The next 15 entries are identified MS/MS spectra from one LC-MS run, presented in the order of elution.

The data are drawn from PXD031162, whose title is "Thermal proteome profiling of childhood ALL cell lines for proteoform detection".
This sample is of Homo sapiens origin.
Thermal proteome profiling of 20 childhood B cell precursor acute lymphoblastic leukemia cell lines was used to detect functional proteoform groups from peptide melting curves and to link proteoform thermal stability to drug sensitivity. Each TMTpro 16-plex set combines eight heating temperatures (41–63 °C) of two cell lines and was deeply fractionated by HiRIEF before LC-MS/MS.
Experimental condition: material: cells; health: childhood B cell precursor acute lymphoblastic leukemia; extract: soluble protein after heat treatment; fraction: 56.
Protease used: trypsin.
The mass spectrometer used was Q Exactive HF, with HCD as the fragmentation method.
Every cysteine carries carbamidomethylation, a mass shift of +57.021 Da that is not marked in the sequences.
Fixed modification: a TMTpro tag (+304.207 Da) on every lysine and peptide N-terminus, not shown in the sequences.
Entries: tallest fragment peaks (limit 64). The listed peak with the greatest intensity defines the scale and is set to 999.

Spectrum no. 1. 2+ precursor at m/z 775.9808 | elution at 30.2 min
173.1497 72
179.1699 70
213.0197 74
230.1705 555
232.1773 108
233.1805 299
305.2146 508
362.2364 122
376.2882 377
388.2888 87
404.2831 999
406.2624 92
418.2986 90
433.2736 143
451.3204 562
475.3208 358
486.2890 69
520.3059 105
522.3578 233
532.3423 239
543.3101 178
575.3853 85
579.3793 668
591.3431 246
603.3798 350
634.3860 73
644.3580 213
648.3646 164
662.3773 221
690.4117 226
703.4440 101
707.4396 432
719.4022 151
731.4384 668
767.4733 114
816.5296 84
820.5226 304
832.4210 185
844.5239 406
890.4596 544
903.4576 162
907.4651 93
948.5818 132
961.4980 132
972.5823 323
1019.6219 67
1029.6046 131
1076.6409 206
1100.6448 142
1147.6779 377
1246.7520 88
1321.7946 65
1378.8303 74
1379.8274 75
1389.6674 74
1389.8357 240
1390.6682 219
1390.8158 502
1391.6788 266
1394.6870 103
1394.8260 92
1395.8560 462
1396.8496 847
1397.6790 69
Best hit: VAGAQIQGAK
Reliability: 0.99
Cleavages seen: 9 of 9; Protein: NAD(P) transhydrogenase, mitochondrial (NNT, Q13423); Protein's organism: Homo sapiens; Residues whose order the peaks leave open: none
What each peak is: 305.2146 = whole tag, 376.2882 = a1, 404.2831 = b1, 451.3204 = y1, 475.3208 = b2, 522.3578 = y2, 532.3423 = b3, 575.3853 = a4, 579.3793 = y3, 603.3798 = b4, 690.4117 = y4-NH3, 703.4440 = a5, 707.4396 = y4, 731.4384 = b5, 767.4733 = precursor-NH3(2+), 816.5296 = a6, 820.5226 = y5, 844.5239 = b6, 948.5818 = y6, 972.5823 = b7, 1019.6219 = y7, 1029.6046 = b8, 1076.6409 = y8, 1100.6448 = b9, 1147.6779 = y9

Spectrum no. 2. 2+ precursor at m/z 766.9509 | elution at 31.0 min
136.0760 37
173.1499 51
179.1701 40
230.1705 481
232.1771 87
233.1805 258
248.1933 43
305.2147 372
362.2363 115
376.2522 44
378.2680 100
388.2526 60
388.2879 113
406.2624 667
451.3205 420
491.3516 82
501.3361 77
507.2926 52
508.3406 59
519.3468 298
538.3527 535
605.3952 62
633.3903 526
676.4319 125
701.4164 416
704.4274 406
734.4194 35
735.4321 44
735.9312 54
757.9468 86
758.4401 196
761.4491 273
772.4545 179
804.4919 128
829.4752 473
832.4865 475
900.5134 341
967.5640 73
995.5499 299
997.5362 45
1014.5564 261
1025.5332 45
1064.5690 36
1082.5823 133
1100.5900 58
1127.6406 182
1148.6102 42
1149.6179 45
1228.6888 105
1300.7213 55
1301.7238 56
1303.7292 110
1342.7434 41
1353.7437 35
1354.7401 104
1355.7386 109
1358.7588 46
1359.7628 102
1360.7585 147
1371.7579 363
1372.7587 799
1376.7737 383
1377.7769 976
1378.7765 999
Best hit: TLNAGAYSK
Reliability: 0.99
Cleavages seen: 8 of 8; Protein: Palmitoyl-protein thioesterase 1 (PPT1, P50897); Protein's organism: Homo sapiens; Residues whose order the peaks leave open: none
What each peak is: 136.0760 = Y immonium, 305.2147 = whole tag, 378.2680 = a1, 406.2624 = b1, 451.3205 = y1, 491.3516 = a2, 501.3361 = b2-H2O, 519.3468 = b2, 538.3527 = y2, 605.3952 = a3, 633.3903 = b3, 676.4319 = a4, 701.4164 = y3, 704.4274 = b4, 757.9468 = precursor-H2O(2+), 758.4401 = precursor-NH3(2+), 761.4491 = b5, 772.4545 = y4, 804.4919 = a6, 829.4752 = y5, 832.4865 = b6, 900.5134 = y6, 995.5499 = b7, 997.5362 = y7-NH3, 1014.5564 = y7, 1064.5690 = b8-H2O, 1082.5823 = b8, 1127.6406 = y8

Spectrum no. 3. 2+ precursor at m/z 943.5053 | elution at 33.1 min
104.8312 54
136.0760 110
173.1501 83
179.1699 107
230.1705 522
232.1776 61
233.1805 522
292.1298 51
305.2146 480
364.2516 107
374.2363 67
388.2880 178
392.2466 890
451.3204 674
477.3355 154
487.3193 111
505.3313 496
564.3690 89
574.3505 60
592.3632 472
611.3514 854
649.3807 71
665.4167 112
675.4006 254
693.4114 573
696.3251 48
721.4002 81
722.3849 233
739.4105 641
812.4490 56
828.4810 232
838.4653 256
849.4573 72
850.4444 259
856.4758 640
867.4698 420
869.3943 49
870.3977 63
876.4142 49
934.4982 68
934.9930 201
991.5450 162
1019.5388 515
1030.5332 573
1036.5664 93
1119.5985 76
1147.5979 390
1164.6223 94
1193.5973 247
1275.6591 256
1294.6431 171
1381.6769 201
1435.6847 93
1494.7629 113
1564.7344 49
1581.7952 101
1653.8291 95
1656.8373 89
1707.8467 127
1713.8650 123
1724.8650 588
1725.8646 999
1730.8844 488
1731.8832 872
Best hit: SLSTYYQQCK
Reliability: 0.99
Cleavages seen: 9 of 9; Protein: Mitogen-activated protein kinase kinase kinase 7 (MAP3K7, O43318); Protein's organism: Homo sapiens; Residues whose order the peaks leave open: none
What each peak is: 136.0760 = Y immonium, 292.1298 = internal YQ, 305.2146 = whole tag, 364.2516 = a1, 392.2466 = b1, 451.3204 = y1, 477.3355 = a2, 487.3193 = b2-H2O, 505.3313 = b2, 564.3690 = a3, 574.3505 = b3-H2O, 592.3632 = b3, 611.3514 = y2, 665.4167 = a4, 675.4006 = b4-H2O, 693.4114 = b4, 721.4002 = y3-H2O, 722.3849 = y3-NH3, 739.4105 = y3, 828.4810 = a5, 838.4653 = b5-H2O, 849.4573 = y4-H2O, 850.4444 = y4-NH3, 856.4758 = b5, 867.4698 = y4, 934.4982 = precursor-H2O(2+), 934.9930 = precursor-NH3(2+), 991.5450 = a6, 1019.5388 = b6, 1030.5332 = y5, 1119.5985 = a7, 1147.5979 = b7, 1193.5973 = y6, 1275.6591 = b8, 1294.6431 = y7, 1381.6769 = y8, 1435.6847 = b9, 1494.7629 = y9

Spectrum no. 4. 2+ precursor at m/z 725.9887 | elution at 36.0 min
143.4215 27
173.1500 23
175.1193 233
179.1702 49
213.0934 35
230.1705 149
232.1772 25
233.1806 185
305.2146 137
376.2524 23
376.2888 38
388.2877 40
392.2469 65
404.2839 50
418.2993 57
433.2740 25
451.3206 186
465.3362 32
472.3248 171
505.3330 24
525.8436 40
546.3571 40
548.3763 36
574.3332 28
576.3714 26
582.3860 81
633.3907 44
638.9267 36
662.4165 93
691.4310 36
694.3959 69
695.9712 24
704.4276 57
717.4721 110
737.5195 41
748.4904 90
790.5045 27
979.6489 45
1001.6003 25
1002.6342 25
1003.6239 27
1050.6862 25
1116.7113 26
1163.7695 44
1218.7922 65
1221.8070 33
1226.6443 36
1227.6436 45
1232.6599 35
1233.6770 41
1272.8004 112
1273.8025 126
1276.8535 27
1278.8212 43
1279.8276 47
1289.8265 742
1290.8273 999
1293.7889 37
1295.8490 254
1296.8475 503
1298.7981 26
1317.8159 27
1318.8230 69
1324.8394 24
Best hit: KLEALIR
Reliability: 0.85
Cleavages seen: 5 of 6; Protein: Rho-associated protein kinase 2 (ROCK2, O75116); Protein's organism: Homo sapiens; Residues whose order the peaks leave open: L2-E3
What each peak is: 175.1193 = y1, 305.2146 = whole tag, 472.3248 = y4, 525.8436 = b4(2+), 582.3860 = b5(2+), 638.9267 = b6(2+), 717.4721 = precursor-NH3(2+), 737.5195 = b1, 979.6489 = b3, 1050.6862 = b4, 1163.7695 = b5, 1276.8535 = b6

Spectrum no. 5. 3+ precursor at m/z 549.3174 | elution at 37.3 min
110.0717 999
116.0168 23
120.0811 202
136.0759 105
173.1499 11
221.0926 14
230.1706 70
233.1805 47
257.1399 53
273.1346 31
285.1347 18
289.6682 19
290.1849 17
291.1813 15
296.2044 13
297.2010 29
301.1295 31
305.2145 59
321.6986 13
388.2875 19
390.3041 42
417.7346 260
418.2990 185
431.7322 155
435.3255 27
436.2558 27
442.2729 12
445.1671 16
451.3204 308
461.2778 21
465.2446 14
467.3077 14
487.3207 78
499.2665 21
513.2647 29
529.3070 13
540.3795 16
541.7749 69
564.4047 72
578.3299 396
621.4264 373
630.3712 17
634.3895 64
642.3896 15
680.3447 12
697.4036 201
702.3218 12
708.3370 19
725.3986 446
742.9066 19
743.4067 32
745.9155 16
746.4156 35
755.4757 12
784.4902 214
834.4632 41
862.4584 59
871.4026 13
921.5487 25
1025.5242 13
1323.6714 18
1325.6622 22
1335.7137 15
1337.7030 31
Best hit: LCFHYGIK
Reliability: 0.99
Cleavages seen: 7 of 7; Protein: Ubiquitin-like modifier-activating enzyme 7 (UBA7, P41226); Protein's organism: Homo sapiens; Residues whose order the peaks leave open: none
What each peak is: 110.0717 = H immonium, 120.0811 = F immonium, 136.0759 = Y immonium, 221.0926 = internal YG, 257.1399 = internal FH-CO, 273.1346 = internal HY-CO, 285.1347 = internal FH, 301.1295 = internal HY, 305.2145 = whole tag, 390.3041 = a1, 418.2990 = b1, 431.7322 = b4(2+), 445.1671 = internal CFH, 451.3204 = y1, 461.2778 = y5(2+), 513.2647 = b5(2+), 541.7749 = b6(2+), 564.4047 = y2, 578.3299 = b2, 621.4264 = y3, 697.4036 = a3, 725.3986 = b3, 784.4902 = y4, 834.4632 = a4, 862.4584 = b4, 921.5487 = y5, 1025.5242 = b5

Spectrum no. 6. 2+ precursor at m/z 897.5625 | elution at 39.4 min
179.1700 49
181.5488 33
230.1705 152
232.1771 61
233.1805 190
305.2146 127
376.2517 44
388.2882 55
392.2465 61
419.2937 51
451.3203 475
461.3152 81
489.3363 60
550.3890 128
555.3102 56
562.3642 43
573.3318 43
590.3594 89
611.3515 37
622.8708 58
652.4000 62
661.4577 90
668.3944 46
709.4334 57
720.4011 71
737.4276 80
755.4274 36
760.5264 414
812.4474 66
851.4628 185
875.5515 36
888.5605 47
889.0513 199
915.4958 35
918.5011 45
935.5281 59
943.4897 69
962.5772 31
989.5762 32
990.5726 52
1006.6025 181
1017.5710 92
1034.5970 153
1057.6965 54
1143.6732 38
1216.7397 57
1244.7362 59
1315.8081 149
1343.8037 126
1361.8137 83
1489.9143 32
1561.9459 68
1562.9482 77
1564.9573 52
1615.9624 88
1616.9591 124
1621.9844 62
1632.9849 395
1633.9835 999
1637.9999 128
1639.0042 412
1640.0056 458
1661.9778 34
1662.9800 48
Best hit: REFPTVPLVK
Reliability: 0.99
Cleavages seen: 7 of 9; Protein: UTP--glucose-1-phosphate uridylyltransferase (UGP2, Q16851); Protein's organism: Homo sapiens; Residues whose order the peaks leave open: P4-T5, P7-L8
What each peak is: 305.2146 = whole tag, 451.3203 = y1, 461.3152 = b1, 550.3890 = y2, 562.3642 = a2, 573.3318 = b2-NH3, 590.3594 = b2, 622.8708 = b8(2+), 709.4334 = a3, 720.4011 = b3-NH3, 737.4276 = b3, 760.5264 = y4, 888.5605 = precursor-H2O(2+), 889.0513 = precursor-NH3(2+), 918.5011 = b5-NH3, 935.5281 = b5, 1006.6025 = a6, 1017.5710 = b6-NH3, 1034.5970 = b6, 1057.6965 = y7, 1216.7397 = a8, 1244.7362 = b8, 1315.8081 = y9-H2O, 1343.8037 = b9

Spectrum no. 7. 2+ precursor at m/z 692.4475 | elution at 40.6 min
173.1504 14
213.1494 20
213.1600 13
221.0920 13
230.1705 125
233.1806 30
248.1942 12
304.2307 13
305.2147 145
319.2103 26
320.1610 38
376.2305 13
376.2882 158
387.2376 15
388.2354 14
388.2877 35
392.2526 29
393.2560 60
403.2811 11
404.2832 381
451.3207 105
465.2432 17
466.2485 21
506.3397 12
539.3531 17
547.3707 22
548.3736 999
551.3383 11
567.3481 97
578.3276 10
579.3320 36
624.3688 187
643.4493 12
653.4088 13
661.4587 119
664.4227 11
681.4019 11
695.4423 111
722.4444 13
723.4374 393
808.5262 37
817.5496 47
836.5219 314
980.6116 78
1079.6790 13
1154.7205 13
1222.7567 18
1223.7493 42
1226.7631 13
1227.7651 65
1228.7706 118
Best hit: VYGVIPK
Reliability: 0.99
Cleavages seen: 6 of 6; Protein: Ribonuclease T2 (RNASET2, O00584); Protein's organism: Homo sapiens; Residues whose order the peaks leave open: none
What each peak is: 213.1600 = internal VI, 221.0920 = internal YG, 305.2147 = whole tag, 320.1610 = internal YGV, 376.2882 = a1, 404.2832 = b1, 451.3207 = y1, 539.3531 = a2, 548.3736 = y2, 567.3481 = b2, 624.3688 = b3, 643.4493 = y3-H2O, 661.4587 = y3, 695.4423 = a4, 723.4374 = b4, 808.5262 = a5, 817.5496 = y5, 836.5219 = b5, 980.6116 = y6

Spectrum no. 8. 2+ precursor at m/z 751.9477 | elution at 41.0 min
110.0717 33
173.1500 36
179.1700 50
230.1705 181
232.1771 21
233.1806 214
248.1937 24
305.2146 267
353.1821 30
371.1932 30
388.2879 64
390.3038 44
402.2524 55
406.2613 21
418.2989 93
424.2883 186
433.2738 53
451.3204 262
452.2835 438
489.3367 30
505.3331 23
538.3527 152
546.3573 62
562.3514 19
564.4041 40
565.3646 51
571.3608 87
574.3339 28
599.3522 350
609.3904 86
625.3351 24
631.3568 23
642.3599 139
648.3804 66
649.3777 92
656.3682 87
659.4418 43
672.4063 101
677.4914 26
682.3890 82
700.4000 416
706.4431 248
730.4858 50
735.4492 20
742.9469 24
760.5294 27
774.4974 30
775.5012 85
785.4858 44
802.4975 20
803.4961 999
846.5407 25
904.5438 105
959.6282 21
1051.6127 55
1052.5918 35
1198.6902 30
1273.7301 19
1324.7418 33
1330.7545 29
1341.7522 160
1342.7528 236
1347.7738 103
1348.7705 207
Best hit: FFTPPASK
Reliability: 0.99
Cleavages seen: 7 of 7; Protein: Protein virilizer homolog (VIRMA, Q69YN4); Protein's organism: Homo sapiens; Residues whose order the peaks leave open: none
What each peak is: 305.2146 = whole tag, 353.1821 = internal PPAS, 402.2524 = y5(2+), 424.2883 = a1, 451.3204 = y1, 452.2835 = b1, 538.3527 = y2, 571.3608 = a2, 599.3522 = b2, 609.3904 = y3, 672.4063 = a3, 682.3890 = b3-H2O, 700.4000 = b3, 706.4431 = y4, 742.9469 = precursor-H2O(2+), 785.4858 = y5-H2O, 803.4961 = y5, 904.5438 = y6, 1051.6127 = y7

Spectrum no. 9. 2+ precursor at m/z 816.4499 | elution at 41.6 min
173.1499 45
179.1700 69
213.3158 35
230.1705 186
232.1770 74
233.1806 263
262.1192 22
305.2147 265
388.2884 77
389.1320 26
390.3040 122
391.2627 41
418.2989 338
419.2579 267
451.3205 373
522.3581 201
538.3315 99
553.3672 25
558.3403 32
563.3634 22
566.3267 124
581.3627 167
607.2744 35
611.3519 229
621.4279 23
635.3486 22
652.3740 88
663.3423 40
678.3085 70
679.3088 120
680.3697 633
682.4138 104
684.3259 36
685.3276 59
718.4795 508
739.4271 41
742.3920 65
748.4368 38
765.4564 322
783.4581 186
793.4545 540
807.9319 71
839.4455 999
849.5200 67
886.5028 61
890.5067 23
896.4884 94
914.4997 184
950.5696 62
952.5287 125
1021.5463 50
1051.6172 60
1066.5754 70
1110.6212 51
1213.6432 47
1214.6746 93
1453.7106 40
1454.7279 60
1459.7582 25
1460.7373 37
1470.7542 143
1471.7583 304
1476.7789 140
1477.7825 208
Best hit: NFNLPMCK
Reliability: 0.99
Cleavages seen: 7 of 7; Protein: Succinyl-CoA:3-ketoacid coenzyme A transferase 1, mitochondrial (OXCT1, P55809); Protein's organism: Homo sapiens; Residues whose order the peaks leave open: none
What each peak is: 262.1192 = internal FN, 305.2147 = whole tag, 389.1320 = internal PMC, 391.2627 = a1, 419.2579 = b1, 451.3205 = y1, 538.3315 = a2, 566.3267 = b2, 611.3519 = y2, 652.3740 = a3, 663.3423 = b3-NH3, 680.3697 = b3, 742.3920 = y3, 765.4564 = a4, 793.4545 = b4, 807.9319 = precursor-NH3(2+), 839.4455 = y4, 890.5067 = b5, 952.5287 = y5, 1021.5463 = b6, 1066.5754 = y6, 1213.6432 = y7
Looks chimeric with: LYTTMPVAK [z=2] - 522.3581 = y2, 581.3627 = b2, 621.4279 = y3, 682.4138 = b3, 718.4795 = y4, 783.4581 = b4, 849.5200 = y5, 914.4997 = b5, 950.5696 = y6, 1051.6172 = y7, 1110.6212 = b7, 1214.6746 = y8

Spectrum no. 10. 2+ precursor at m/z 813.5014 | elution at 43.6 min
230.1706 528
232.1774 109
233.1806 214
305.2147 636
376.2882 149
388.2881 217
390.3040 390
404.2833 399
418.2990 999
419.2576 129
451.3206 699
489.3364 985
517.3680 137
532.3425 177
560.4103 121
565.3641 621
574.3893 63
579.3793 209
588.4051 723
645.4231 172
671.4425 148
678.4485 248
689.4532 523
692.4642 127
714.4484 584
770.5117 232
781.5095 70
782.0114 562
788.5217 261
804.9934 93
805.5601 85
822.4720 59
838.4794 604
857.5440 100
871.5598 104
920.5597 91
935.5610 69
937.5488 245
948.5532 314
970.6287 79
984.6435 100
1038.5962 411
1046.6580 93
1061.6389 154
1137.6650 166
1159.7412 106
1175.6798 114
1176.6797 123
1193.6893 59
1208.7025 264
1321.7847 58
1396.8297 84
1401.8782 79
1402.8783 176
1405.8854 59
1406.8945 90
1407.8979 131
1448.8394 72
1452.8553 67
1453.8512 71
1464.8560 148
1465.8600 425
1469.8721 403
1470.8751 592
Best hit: LAVTVCINK
Reliability: 0.99
Cleavages seen: 8 of 8; Protein: 116 kDa U5 small nuclear ribonucleoprotein component (EFTUD2, Q15029); Protein's organism: Homo sapiens; Residues whose order the peaks leave open: none
What each peak is: 305.2147 = whole tag, 390.3040 = a1, 418.2990 = b1, 451.3206 = y1, 489.3364 = b2, 560.4103 = a3, 565.3641 = y2, 588.4051 = b3, 671.4425 = b4-H2O, 678.4485 = y3, 689.4532 = b4, 770.5117 = b5-H2O, 788.5217 = b5, 804.9934 = precursor-NH3(2+), 838.4794 = y4, 920.5597 = a6, 937.5488 = y5, 948.5532 = b6, 1038.5962 = y6, 1061.6389 = b7, 1137.6650 = y7, 1175.6798 = b8, 1176.6797 = b8 iso1, 1208.7025 = y8

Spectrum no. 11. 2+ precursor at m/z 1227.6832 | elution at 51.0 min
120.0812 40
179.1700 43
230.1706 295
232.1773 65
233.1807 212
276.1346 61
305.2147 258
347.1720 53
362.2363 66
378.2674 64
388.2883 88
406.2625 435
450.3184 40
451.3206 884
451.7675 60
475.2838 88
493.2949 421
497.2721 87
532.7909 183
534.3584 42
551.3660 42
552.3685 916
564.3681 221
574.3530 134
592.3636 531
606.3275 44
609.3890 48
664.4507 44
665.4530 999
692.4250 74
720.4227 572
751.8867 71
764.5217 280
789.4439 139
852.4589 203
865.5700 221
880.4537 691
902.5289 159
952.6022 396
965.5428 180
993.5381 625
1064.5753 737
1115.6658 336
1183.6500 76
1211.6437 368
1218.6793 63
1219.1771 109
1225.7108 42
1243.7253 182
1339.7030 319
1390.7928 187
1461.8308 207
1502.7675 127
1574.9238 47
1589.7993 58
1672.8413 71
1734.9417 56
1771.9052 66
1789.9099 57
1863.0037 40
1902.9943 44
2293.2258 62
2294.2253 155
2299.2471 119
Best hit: TSVQCIAFQYSTVLTK
Reliability: 0.99
Cleavages seen: 15 of 15; Protein: Protein NEDD1 (NEDD1, Q8NHV4); Protein's organism: Homo sapiens; Residues whose order the peaks leave open: none
What each peak is: 120.0812 = F immonium, 276.1346 = internal FQ, 305.2147 = whole tag, 347.1720 = internal AFQ, 378.2674 = a1, 406.2625 = b1, 451.3206 = y1, 475.2838 = b2-H2O, 493.2949 = b2, 534.3584 = y2-H2O, 552.3685 = y2, 564.3681 = a3, 574.3530 = b3-H2O, 592.3636 = b3, 665.4530 = y3, 692.4250 = a4, 720.4227 = b4, 764.5217 = y4, 852.4589 = a5, 865.5700 = y5, 880.4537 = b5, 952.6022 = y6, 965.5428 = a6, 993.5381 = b6, 1064.5753 = b7, 1115.6658 = y7, 1183.6500 = a8, 1211.6437 = b8, 1218.6793 = precursor-H2O(2+), 1219.1771 = precursor-NH3(2+), 1225.7108 = y8-H2O, 1243.7253 = y8, 1339.7030 = b9, 1390.7928 = y9, 1461.8308 = y10, 1502.7675 = b10, 1574.9238 = y11, 1589.7993 = b11, 1672.8413 = b12-H2O, 1734.9417 = y12, 1771.9052 = b13-H2O, 1789.9099 = b13, 1863.0037 = y13, 1902.9943 = b14

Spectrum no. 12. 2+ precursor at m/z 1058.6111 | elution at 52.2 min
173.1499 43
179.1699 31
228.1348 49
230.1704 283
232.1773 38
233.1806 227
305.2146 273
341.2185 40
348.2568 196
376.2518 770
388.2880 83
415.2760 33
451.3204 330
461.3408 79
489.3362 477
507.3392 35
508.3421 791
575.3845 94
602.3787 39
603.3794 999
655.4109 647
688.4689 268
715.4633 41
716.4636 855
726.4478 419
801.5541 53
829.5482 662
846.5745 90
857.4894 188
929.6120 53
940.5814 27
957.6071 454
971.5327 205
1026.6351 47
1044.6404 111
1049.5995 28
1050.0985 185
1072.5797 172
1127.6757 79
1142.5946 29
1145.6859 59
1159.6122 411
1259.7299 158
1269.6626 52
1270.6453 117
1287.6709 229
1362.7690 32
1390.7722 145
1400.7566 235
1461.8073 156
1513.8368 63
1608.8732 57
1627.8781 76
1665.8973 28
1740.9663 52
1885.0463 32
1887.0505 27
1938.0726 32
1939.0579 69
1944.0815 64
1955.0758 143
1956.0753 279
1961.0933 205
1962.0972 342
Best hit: ALNILQSTNMAFGK
Reliability: 0.99
Cleavages seen: 13 of 13; Protein: Replication factor C subunit 5 (RFC5, P40937); Protein's organism: Homo sapiens; Residues whose order the peaks leave open: none
What each peak is: 228.1348 = internal LN, 305.2146 = whole tag, 341.2185 = internal LNI, 348.2568 = a1, 376.2518 = b1, 451.3204 = y1, 461.3408 = a2, 489.3362 = b2, 508.3421 = y2, 575.3845 = a3, 603.3794 = b3, 655.4109 = y3, 688.4689 = a4, 716.4636 = b4, 726.4478 = y4, 801.5541 = a5, 829.5482 = b5, 857.4894 = y5, 929.6120 = a6, 940.5814 = b6-NH3, 957.6071 = b6, 971.5327 = y6, 1026.6351 = b7-H2O, 1044.6404 = b7, 1049.5995 = precursor-H2O(2+), 1050.0985 = precursor-NH3(2+), 1072.5797 = y7, 1127.6757 = b8-H2O, 1142.5946 = y8-NH3, 1145.6859 = b8, 1159.6122 = y8, 1259.7299 = b9, 1269.6626 = y9-H2O, 1270.6453 = y9-NH3, 1287.6709 = y9, 1362.7690 = a10, 1390.7722 = b10, 1400.7566 = y10, 1461.8073 = b11, 1513.8368 = y11, 1608.8732 = b12, 1627.8781 = y12, 1665.8973 = b13, 1740.9663 = y13

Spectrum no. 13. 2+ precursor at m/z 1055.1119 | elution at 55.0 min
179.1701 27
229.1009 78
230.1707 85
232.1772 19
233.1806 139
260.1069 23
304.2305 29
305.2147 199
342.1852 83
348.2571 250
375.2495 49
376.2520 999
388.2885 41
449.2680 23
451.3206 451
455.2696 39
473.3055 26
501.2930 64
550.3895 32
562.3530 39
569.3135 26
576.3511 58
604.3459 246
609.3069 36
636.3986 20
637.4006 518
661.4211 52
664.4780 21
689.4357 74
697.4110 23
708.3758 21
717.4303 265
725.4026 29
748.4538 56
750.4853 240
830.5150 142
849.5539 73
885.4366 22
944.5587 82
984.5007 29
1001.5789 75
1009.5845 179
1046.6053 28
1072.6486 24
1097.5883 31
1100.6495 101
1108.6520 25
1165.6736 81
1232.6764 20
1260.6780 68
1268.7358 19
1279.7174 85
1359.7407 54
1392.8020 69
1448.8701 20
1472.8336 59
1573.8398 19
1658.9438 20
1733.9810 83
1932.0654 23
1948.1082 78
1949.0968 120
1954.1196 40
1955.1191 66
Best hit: APMILNGVCVIWK
Reliability: 0.99
Cleavages seen: 12 of 12; Protein: Core-binding factor subunit beta (CBFB, Q13951); Protein's organism: Homo sapiens; Residues whose order the peaks leave open: none
What each peak is: 229.1009 = internal PM, 260.1069 = internal VC, 305.2147 = whole tag, 342.1852 = internal PMI, 348.2571 = a1, 376.2520 = b1, 451.3206 = y1, 455.2696 = internal PMIL, 473.3055 = b2, 569.3135 = internal PMILN, 576.3511 = a3, 604.3459 = b3, 637.4006 = y2, 689.4357 = a4, 717.4303 = b4, 750.4853 = y3, 830.5150 = b5, 849.5539 = y4, 944.5587 = b6, 1001.5789 = b7, 1009.5845 = y5, 1046.6053 = precursor-NH3(2+), 1072.6486 = a8, 1100.6495 = b8, 1108.6520 = y6, 1165.6736 = y7, 1232.6764 = a9, 1260.6780 = b9, 1279.7174 = y8, 1359.7407 = b10, 1392.8020 = y9, 1472.8336 = b11, 1733.9810 = y12

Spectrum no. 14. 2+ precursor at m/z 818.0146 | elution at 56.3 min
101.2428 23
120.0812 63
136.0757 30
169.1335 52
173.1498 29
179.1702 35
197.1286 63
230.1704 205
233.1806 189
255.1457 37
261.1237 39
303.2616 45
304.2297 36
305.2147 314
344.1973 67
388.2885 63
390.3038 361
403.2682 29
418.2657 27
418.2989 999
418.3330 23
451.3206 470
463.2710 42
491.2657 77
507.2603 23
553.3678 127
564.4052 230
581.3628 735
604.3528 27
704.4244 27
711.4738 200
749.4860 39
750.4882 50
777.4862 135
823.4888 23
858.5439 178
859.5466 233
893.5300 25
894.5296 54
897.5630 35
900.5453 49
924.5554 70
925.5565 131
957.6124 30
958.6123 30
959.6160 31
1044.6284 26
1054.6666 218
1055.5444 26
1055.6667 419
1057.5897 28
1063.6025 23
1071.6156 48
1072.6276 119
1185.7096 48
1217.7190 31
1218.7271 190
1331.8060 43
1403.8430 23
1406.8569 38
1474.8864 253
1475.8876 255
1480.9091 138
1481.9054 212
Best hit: LYPVFFLK
Reliability: 0.99
Cleavages seen: 7 of 7; Protein: PMS1 protein homolog 1 (PMS1, P54277); Protein's organism: Homo sapiens; Residues whose order the peaks leave open: none
What each peak is: 120.0812 = F immonium, 136.0757 = Y immonium, 169.1335 = internal PV-CO, 197.1286 = internal PV, 261.1237 = internal YP, 305.2147 = whole tag, 344.1973 = internal PVF, 390.3038 = a1, 418.2989 = b1, 451.3206 = y1, 491.2657 = internal PVFF, 507.2603 = internal YPVF, 553.3678 = a2, 564.4052 = y2, 581.3628 = b2, 604.3528 = internal PVFFL, 711.4738 = y3, 749.4860 = a4, 777.4862 = b4, 858.5439 = y4, 924.5554 = b5, 957.6124 = y5, 958.6123 = y5 iso1, 959.6160 = y5 iso2, 1054.6666 = y6, 1071.6156 = b6, 1217.7190 = y7

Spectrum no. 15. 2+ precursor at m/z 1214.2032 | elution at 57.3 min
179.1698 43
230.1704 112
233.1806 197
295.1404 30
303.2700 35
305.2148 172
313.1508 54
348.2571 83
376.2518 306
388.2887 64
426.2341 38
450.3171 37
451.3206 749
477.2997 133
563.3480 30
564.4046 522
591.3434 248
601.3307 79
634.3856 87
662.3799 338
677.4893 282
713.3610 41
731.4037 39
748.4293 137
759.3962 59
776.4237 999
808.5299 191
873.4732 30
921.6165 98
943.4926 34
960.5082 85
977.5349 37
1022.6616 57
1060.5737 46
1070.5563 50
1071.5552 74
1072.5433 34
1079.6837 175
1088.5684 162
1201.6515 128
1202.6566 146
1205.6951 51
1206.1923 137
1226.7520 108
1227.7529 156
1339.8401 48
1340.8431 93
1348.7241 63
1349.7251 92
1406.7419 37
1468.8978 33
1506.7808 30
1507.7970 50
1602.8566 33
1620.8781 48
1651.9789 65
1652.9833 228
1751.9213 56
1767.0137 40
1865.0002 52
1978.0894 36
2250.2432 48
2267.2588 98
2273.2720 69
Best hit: ATNANPSQLFGTLMILK
Reliability: 0.99
Cleavages seen: 16 of 16; Protein: Transformation/transcription domain-associated protein (TRRAP, Q9Y4A5); Protein's organism: Homo sapiens; Residues whose order the peaks leave open: none
What each peak is: 295.1404 = internal PSQ-H2O, 305.2148 = whole tag, 313.1508 = internal PSQ, 348.2571 = a1, 376.2518 = b1, 426.2341 = internal PSQL, 451.3206 = y1, 477.2997 = b2, 563.3480 = a3, 564.4046 = y2, 591.3434 = b3, 634.3856 = a4, 662.3799 = b4, 677.4893 = y3, 748.4293 = a5, 759.3962 = b5-NH3, 776.4237 = b5, 808.5299 = y4, 873.4732 = b6, 921.6165 = y5, 960.5082 = b7, 1022.6616 = y6, 1060.5737 = a8, 1070.5563 = b8-H2O, 1079.6837 = y7, 1088.5684 = b8, 1201.6515 = b9, 1202.6566 = b9 iso1, 1205.6951 = precursor-NH3(2+), 1206.1923 = precursor-NH3(2+) iso1, 1226.7520 = y8, 1227.7529 = y8 iso1, 1339.8401 = y9, 1348.7241 = b10, 1349.7251 = b10 iso1, 1506.7808 = b12, 1507.7970 = b12 iso1, 1602.8566 = b13-NH3, 1651.9789 = y12